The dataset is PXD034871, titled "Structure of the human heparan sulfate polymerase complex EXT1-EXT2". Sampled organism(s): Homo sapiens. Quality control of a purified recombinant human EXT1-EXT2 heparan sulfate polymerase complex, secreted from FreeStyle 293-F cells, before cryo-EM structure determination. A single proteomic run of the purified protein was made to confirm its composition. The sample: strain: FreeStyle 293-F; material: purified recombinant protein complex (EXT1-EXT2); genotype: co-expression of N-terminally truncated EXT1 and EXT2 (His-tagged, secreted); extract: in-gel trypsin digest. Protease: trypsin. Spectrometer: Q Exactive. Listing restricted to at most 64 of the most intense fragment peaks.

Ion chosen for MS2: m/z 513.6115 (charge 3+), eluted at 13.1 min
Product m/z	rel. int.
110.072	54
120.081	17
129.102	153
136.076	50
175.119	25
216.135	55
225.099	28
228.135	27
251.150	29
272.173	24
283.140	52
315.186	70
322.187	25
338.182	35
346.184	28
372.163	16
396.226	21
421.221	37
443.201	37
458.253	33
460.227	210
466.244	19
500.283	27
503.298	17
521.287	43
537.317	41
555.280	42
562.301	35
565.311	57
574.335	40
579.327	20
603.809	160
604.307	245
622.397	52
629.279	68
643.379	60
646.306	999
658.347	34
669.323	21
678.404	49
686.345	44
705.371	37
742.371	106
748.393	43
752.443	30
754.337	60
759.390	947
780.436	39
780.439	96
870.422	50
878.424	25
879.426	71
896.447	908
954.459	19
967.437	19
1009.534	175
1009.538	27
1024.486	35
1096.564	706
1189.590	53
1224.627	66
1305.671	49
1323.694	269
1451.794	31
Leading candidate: SKVQSLHLWNNGR
Probability: 99%
Formula: C67H107N23O19; Monoisotopic mass: 1537.8114 Da; Error: +0.9 ppm; Share of listed intensity explained: 78%; Backbone bonds with an ion: 11 of 12; Precursor neutral mass: 1537.813 Da
Annotation:
y5+: 646.306
y6+: 759.390
y7+: 896.447
y9+: 1096.564
y11+: 1323.694
y10-NH3++: 604.307
y4+: 460.227
y8+: 1009.534
y10-H2O++: 603.809
y6-NH3+: 742.371
y7-NH3+: 879.426
y5-NH3+: 629.279
y10+: 1224.627
b6+: 643.379
b2+: 216.135
immonium H: 110.072
b7+: 780.436
y4-NH3+: 443.201
internal SLH: 338.182
y12+: 1451.794
a7+: 752.443
internal LH: 251.150
y3+: 346.184
internal VQ: 228.135
y1+: 175.119
internal QSLH: 466.244